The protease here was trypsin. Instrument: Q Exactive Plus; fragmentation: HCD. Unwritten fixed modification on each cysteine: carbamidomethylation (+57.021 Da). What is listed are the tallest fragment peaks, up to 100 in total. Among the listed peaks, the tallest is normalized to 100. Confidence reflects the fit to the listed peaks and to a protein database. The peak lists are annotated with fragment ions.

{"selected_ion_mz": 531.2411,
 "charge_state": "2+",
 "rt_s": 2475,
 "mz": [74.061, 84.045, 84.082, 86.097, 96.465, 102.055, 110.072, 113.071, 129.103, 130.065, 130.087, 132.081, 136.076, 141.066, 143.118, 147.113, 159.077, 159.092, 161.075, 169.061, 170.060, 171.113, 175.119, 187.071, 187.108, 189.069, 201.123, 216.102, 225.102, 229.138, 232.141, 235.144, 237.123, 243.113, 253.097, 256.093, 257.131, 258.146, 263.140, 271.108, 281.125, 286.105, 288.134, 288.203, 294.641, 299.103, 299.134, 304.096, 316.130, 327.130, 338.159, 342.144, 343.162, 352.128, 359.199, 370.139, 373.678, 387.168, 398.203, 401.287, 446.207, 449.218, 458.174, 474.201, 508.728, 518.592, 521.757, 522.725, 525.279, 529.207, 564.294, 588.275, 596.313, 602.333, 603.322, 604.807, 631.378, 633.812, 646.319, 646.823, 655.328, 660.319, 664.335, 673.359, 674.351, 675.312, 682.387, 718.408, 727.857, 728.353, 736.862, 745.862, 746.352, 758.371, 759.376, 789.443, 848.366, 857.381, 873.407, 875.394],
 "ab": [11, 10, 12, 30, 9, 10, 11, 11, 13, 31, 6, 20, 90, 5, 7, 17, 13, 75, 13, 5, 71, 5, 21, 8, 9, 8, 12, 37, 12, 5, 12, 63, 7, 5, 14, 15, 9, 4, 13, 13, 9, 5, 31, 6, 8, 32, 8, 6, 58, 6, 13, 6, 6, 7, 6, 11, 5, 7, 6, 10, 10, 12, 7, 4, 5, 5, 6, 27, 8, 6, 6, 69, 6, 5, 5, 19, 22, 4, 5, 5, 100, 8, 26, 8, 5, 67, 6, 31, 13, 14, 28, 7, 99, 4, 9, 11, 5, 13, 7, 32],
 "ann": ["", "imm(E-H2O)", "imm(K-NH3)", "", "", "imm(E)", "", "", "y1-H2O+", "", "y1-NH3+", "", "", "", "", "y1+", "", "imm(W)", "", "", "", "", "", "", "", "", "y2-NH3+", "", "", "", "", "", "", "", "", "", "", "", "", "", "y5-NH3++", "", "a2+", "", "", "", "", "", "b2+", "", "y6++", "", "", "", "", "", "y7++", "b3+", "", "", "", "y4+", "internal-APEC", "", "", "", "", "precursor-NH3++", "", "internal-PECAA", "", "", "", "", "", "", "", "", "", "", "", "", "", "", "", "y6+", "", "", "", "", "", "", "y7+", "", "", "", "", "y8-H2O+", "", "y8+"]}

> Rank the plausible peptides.
WEAPECAAK
Match probability: 99%
Probable second peptide in the scan: EGSASTEILR, 2+, precursor 531.78. Ions: y1+ 175.119, b2+ 187.071, y2+ 288.203, y3+ 401.287, y5+ 631.378, y6+ 718.408, y7+ 789.443